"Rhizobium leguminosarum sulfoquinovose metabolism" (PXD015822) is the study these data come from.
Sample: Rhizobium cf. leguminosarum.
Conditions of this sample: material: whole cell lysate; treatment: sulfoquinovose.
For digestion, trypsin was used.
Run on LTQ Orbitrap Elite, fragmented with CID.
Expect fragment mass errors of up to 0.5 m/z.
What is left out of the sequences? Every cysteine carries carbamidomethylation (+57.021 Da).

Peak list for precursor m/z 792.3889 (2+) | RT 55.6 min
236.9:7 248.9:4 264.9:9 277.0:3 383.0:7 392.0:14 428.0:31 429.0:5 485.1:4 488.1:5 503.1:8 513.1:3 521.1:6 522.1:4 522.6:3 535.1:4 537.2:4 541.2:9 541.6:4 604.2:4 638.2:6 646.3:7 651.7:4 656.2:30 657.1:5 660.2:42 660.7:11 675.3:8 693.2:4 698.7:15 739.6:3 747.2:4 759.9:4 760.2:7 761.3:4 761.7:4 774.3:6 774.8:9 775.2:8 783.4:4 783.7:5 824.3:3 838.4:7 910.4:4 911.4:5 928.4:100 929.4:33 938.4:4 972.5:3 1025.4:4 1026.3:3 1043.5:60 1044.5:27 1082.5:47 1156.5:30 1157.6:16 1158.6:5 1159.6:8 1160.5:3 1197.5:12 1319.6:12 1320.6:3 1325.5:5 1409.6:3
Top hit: TYYIDPANGTEAIR
Match confidence: 0.50
Other contenders: TYYLDPANGTEAIR [0.50]
Mass alone cannot separate the I and L versions.
Matched peaks for the leading candidate: 264.9 b2+, 428.0 b3+, 429.0 b3+ isotope, 488.1 y4+, 541.2 b4+, 638.2 b5-H2O+, 646.3 y6+, 656.2 b5+, 657.1 b5+ isotope, 660.2 y12++, 760.2 y7+, 761.3 y7+ isotope, 783.4 precursor-H2O++, 824.3 b7+, 911.4 y9-NH3+, 928.4 y9+, 929.4 y9+ isotope, 938.4 b8+, 1025.4 y10-H2O+, 1043.5 y10+, 1044.5 y10+ isotope, 1156.5 y11+, 1157.6 y11+ isotope, 1197.5 a11+, 1319.6 y12+, 1320.6 y12+ isotope, 1409.6 b13+